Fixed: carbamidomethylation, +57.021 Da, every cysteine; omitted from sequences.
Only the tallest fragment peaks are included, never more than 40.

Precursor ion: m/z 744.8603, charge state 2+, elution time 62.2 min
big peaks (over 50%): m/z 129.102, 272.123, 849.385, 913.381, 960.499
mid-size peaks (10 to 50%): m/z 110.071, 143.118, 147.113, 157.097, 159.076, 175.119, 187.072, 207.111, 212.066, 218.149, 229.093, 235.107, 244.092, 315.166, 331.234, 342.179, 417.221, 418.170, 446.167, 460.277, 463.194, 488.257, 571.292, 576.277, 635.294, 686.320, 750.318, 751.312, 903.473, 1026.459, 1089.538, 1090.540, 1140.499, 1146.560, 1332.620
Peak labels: a(2) at 129.102 | y(1) at 147.113 | b(2) at 157.097 | y(2) at 218.149 | int(DAG) at 244.092 | b(3) at 272.123 | y(3) at 331.234 | y(4) at 460.277 | y(9) at 903.473 | y(10) at 960.499 | y(11) at 1089.538 | y(11) M+1 at 1090.540 | y(12) at 1146.560 | y(14) at 1332.620
Shortlist:
  GVDAGEGGGDTIELAK - 99%
Calculated mass: 1487.7104 Da
Matched intensity: 40%
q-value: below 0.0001
Source protein: Hydroxyethylthiazole kinase (thiM, A0ABM5M2T7)
Precursor neutral mass: 1487.706 Da
Probable second peptide in the scan: SFNNIYDM[Oxidation]AQNR [z=2] - y(1) at 175.119 | b(2) at 235.107 | y(3) at 417.221 | b(4) at 463.194 | y(4) at 488.257 | b(5) at 576.277 | y(5) at 635.294 | y(6) at 750.318 | y(7) at 913.381 | y(8) at 1026.459 | y(9) at 1140.499

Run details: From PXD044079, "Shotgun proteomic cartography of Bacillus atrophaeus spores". The biological source of the sample is Bacillus atrophaeus ATCC 9372. Recorded for this sample: strain: ATCC 9372; material: spores; extract: SDS-PAGE single band, trypsin digest. Digestion protease: trypsin. Instrument: Q Exactive HF.